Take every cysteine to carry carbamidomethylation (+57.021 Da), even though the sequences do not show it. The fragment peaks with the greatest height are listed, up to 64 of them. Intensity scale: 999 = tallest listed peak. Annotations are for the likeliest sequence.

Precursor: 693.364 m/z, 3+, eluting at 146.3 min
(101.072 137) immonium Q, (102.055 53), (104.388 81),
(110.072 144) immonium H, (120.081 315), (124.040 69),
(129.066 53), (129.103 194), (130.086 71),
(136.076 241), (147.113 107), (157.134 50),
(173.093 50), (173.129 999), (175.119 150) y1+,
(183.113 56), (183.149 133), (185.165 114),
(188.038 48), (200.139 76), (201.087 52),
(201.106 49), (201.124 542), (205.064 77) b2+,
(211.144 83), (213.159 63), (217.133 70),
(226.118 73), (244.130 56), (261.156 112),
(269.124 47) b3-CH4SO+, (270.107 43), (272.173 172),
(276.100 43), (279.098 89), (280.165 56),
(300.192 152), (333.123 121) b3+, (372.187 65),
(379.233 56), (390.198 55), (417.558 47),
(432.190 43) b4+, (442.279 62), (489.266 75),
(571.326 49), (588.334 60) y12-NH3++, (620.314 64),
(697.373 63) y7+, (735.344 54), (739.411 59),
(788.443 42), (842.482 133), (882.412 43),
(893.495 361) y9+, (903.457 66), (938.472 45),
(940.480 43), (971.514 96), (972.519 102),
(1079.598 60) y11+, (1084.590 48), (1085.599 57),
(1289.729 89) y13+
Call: GM[Oxidation]QVAGTGAPISVPVGHGTLGR
ID confidence: strong, 90%
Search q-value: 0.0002 | Protein: ATP synthase subunit beta (atpD, Q7WEM9) | Position in protein: 71-92 | Measured neutral mass: 2077.070 Da

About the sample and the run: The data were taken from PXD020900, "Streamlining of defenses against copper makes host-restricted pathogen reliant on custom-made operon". The origin of the sample is Bordetella bronchiseptica. Experimental condition: material: cells; medium: Stainer-Scholte medium. The protease here was trypsin. Spectra from Q Exactive.